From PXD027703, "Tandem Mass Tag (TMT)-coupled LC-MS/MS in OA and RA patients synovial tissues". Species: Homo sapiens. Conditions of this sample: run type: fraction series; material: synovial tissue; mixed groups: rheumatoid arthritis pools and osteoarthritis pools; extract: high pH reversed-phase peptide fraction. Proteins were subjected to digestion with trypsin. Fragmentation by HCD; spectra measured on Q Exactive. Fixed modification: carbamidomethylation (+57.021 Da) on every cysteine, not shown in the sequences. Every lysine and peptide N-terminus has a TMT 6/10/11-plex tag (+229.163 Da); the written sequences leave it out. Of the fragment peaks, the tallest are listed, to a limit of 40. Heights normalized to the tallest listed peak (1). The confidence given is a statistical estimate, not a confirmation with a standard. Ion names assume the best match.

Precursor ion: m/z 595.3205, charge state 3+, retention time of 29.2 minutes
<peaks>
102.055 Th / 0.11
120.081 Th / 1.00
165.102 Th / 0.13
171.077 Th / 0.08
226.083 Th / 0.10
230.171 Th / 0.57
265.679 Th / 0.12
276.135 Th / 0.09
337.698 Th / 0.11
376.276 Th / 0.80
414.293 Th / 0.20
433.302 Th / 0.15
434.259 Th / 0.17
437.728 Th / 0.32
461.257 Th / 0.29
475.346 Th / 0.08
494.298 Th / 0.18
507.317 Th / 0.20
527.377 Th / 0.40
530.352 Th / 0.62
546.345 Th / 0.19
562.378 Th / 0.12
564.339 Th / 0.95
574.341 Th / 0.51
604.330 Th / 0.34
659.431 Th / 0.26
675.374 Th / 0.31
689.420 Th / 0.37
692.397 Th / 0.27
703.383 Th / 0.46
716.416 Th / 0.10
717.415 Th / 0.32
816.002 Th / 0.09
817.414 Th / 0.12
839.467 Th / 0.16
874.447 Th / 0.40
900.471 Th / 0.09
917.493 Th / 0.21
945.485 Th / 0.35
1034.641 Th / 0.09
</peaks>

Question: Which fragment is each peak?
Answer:
376.276: y1 +K
507.317: y2 +M
564.339: y3 +G
692.397: y4 +Q
839.467: y5 +F
461.257: b3 +SSG
574.341: b4 +I
703.383: b5 +E
874.447: b7 +NG
945.485: b8 +A
675.374: y4-NH3
546.345: a4
917.493: a8
276.135: internal FQ
102.055: immonium E
120.081: immonium F
230.171: whole tag

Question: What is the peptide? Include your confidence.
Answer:
  SSGIENGAFQGMK	very strong

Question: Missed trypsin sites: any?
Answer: None present.